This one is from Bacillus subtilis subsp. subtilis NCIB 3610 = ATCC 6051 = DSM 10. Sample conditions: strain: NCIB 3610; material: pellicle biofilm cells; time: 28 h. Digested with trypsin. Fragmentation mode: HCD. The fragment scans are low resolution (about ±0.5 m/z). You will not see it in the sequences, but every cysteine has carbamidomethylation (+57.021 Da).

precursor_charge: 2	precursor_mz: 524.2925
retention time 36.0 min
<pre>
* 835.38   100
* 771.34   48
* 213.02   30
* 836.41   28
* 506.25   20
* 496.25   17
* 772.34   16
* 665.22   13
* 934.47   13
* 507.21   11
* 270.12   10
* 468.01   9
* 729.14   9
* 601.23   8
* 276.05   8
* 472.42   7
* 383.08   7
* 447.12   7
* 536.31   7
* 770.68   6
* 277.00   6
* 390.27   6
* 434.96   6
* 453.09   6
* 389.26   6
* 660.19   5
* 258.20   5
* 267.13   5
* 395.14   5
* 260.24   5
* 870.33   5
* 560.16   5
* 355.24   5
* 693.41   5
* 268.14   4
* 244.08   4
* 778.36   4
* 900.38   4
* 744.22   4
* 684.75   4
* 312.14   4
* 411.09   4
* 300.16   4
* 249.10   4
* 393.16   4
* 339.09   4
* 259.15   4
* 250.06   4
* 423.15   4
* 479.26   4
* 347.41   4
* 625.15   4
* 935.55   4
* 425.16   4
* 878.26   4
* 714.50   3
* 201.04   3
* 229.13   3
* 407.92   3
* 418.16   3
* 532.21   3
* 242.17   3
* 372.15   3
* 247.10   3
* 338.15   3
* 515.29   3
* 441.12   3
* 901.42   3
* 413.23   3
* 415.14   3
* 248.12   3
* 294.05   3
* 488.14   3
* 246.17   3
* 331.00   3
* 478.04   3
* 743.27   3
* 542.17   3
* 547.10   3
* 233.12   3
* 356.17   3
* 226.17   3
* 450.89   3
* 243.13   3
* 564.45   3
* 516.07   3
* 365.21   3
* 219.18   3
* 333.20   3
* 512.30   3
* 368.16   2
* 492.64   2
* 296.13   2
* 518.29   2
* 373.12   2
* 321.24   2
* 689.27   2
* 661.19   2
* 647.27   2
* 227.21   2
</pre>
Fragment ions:
276.05  y2
389.26  y3
665.22  y5
778.36  y6
835.38  y7
934.47  y8
468.01  y8++
213.02  b2
270.12  b3
512.30  b5
372.15  y3-NH3
647.27  y5-H2O
365.21  b4-H2O
242.17  a3
836.41  y7 M+1
935.55  y8 M+1
Peptide call: LVGLEM(+15.99)IEK
Confidence in the match: high
Mass error: +2.2 ppm
Bond coverage: 7 of 8
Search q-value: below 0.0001
From protein: Aminomethyltransferase (gcvT, P54378)
Position in protein: 285-293
Protein's organism: Bacillus subtilis
Stretches of unproven order: E8-K9